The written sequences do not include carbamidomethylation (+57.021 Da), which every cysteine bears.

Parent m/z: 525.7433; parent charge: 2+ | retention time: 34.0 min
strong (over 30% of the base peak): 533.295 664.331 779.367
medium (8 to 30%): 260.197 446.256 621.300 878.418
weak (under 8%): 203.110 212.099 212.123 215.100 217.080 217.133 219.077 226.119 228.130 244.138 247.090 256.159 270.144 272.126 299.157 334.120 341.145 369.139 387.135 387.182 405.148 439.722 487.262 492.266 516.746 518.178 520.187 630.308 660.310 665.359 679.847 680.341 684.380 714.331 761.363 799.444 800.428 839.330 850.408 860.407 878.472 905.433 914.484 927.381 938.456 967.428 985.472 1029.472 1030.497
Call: GDVDMSGELK [99%]
Chemical formula: C42H71N11O18S | Mass error: +2.0 ppm | Explained intensity: 63% | Precursor neutral mass: 1049.472 Da | Stretches of unproven order: G1-D2, G7-E8, L9-K10
Labelled peaks: y2 260.197 | b3 272.126 | b4-H2O 369.139 | int(MSGE) 405.148 | y8²⁺ 439.722 | y4 446.256 | p-H2O²⁺ 516.746 | y5 533.295 | y6 664.331 | y7-H2O 761.363 | y7 779.367 | y8-H2O 860.407 | y8 878.418

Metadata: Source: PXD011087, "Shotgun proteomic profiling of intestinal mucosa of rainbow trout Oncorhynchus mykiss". In terms of species, the sample is from Oncorhynchus mykiss. The sample: material: posterior intestinal mucosa; treatment: mock exposure (sterile tryptic soya broth); time: 3 days post exposure; extract: FASP tryptic digest. Proteins were digested with trypsin. These spectra were measured on TripleTOF 5600.